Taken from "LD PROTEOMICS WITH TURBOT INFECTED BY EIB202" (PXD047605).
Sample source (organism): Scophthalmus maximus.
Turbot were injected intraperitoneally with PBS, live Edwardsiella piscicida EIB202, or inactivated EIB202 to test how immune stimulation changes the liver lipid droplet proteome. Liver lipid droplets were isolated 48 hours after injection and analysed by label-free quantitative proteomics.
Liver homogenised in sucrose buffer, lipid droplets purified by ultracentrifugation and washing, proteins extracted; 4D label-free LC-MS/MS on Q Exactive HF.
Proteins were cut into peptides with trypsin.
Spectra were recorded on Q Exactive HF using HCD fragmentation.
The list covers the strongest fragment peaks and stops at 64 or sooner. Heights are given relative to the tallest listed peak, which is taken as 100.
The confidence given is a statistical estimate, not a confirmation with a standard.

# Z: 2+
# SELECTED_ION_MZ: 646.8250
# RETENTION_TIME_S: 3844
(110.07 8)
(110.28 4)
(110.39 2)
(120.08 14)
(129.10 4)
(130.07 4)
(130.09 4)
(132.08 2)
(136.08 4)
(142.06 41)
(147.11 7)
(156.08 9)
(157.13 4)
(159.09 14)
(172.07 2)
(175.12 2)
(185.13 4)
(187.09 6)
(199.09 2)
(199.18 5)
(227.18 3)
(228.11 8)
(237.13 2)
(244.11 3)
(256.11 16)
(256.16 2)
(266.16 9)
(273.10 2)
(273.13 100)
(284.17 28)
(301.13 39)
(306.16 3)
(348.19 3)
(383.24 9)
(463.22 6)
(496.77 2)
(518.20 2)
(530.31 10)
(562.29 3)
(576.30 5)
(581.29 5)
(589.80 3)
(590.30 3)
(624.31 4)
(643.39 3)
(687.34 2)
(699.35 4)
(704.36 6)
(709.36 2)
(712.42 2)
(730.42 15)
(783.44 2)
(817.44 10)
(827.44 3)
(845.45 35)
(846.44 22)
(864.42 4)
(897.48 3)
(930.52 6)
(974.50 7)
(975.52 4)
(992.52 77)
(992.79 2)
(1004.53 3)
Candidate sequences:
#1 [+57.0215]-GWFDSLFVHK	80%
Fragment matches: immonium H at 110.07 | immonium F at 120.08 | y1-H2O at 129.10 | y1-NH3 at 130.09 | y1 at 147.11 | immonium W at 159.09 | internal VH at 237.13 | y2-H2O at 266.16 | a2 at 273.13 | y2 at 284.17 | b2 at 301.13 | internal SLF at 348.19 | y3 at 383.24 | internal FDSL at 463.22 | y8(2+) at 496.77 | y4 at 530.31 | y9-NH3(2+) at 581.29 | y9(2+) at 589.80 | y9(2+) M+1 at 590.30 | y5 at 643.39 | y6-H2O at 712.42 | y6 at 730.42 | y7-H2O at 827.44 | y7 at 845.45 | y8 at 992.52